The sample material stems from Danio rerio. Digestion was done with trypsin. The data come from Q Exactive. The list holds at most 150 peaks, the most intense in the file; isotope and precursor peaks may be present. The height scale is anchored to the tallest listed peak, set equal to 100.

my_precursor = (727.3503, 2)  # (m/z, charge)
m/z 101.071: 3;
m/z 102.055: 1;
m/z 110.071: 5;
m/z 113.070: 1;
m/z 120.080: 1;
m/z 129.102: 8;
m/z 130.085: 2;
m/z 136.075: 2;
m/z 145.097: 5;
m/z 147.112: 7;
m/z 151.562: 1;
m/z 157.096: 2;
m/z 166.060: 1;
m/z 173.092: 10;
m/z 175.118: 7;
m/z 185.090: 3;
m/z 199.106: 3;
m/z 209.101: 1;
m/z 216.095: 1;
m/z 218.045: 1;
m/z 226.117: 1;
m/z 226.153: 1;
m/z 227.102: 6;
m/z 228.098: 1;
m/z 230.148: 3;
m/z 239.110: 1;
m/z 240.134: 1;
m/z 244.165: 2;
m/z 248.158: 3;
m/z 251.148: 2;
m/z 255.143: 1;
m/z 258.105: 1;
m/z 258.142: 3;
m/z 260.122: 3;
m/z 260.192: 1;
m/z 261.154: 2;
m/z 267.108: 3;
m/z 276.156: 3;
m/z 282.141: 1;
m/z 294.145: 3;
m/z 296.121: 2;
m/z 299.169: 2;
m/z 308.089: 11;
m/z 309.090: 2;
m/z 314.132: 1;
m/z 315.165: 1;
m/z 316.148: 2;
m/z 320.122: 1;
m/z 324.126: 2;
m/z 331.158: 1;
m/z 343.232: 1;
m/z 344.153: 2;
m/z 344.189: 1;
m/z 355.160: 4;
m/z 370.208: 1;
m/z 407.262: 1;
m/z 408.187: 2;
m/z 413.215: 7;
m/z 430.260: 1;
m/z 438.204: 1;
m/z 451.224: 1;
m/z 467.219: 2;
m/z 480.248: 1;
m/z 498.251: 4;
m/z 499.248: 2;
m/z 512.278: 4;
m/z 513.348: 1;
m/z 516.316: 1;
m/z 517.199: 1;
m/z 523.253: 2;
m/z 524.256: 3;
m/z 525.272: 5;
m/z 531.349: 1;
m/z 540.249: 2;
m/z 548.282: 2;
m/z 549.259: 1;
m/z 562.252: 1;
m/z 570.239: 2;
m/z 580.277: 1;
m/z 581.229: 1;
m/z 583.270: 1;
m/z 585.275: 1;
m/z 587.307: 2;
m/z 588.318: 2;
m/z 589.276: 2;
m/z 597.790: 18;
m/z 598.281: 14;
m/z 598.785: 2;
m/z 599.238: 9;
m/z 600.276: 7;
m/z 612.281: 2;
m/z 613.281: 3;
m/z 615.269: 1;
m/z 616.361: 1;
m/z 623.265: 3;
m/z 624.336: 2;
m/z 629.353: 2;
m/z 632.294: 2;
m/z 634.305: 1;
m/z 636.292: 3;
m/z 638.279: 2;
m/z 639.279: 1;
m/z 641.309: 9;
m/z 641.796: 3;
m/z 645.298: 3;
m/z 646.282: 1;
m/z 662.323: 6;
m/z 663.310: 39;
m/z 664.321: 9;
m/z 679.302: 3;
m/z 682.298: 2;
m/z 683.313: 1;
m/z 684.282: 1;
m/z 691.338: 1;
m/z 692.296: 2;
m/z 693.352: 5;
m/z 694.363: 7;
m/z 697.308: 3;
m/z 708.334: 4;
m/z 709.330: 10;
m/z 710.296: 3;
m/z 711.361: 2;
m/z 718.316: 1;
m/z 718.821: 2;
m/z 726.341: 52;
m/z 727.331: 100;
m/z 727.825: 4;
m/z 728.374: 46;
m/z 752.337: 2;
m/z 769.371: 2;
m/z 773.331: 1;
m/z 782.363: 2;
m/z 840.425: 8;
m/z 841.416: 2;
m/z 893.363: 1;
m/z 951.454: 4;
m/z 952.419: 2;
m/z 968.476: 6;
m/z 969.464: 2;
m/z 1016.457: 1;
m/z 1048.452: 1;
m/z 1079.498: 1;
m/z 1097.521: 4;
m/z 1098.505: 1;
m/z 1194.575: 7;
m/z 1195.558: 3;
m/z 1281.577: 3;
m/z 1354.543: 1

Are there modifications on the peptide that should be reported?
Modifications to report: none.

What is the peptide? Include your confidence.
  TASPEQAQEVHEK	0.99

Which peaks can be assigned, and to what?
- 147.112: y1
- 276.156: y2
- 413.215: y3
- 512.278: y4
- 769.371: y6
- 840.425: y7
- 968.476: y8
- 1097.521: y9
- 549.259: y9 2+
- 1194.575: y10
- 597.790: y10 2+
- 641.309: y11 2+
- 173.092: b2
- 260.122: b3
- 129.102: y1-H2O
- 130.085: y1-NH3
- 258.142: y2-H2O
- 951.454: y8-NH3
- 1079.498: y9-H2O
- 540.249: y9-H2O 2+
- 589.276: y10-NH3 2+
- 632.294: y11-H2O 2+
- 645.298: b12-H2O 2+
- 145.097: a2
- 314.132: int(SPE)
- 355.160: int(PEQ)
- 101.071: imm. Q
- 102.055: imm. E
- 110.071: imm. H

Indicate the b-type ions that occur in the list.
b2 and b3.

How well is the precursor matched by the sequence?
The theoretical value, m/z 727.3495, yields a relative error of +1.1 ppm.

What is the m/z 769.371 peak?
The peak at m/z 769.371 is assigned to y6, which represents the last 6 residues (QEVHEK), charge 1+.